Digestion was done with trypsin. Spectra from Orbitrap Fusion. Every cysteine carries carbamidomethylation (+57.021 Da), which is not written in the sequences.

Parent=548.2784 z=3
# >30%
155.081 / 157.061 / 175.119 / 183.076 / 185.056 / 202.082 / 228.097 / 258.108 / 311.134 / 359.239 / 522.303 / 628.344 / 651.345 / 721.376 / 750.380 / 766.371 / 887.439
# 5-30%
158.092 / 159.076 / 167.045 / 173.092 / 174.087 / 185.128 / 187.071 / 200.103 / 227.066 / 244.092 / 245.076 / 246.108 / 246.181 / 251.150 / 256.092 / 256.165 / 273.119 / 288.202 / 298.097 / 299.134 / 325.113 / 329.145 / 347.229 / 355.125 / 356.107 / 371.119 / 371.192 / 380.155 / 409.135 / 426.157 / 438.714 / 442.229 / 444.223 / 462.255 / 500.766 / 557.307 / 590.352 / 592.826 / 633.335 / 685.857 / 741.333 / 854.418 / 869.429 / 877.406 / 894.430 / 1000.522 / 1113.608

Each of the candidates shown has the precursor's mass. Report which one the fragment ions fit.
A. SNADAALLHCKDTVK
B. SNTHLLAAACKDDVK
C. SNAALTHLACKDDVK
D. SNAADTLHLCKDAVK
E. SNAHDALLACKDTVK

Chosen: A (SNADAALLHCKDTVK). Matched b and y ions per candidate: 17 for A, 3 for B, 5 for C, 6 for D and 9 for E.

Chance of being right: 0.99
Ions assigned:
y2	246.181
y3	347.229
y4	462.255
y5	590.352
y6	750.380
y7	887.439
y7++	444.223
y8	1000.522
y8++	500.766
y9	1113.608
y9++	557.307
y10++	592.826
y11++	628.344
y12++	685.857
y13++	721.376
b2	202.082
b3	273.119
y7-H2O	869.429
b2-NH3	185.056
b3-NH3	256.092
b4-NH3	371.119
b9-NH3++	438.714
a2	174.087
int AD-CO	159.076
int AL	185.128
int AD	187.071
int LH	251.150
int AAL	256.165
int ADA	258.108
int HC	298.097
int DAAL	371.192
Probably co-isolated: EAQDEYALR, charge 2, m/z 547.76; its peaks: y1 175.119, y2 288.202, b3 329.145, y3 359.239, y4 522.303, y5 651.345, y6 766.371, y7 894.430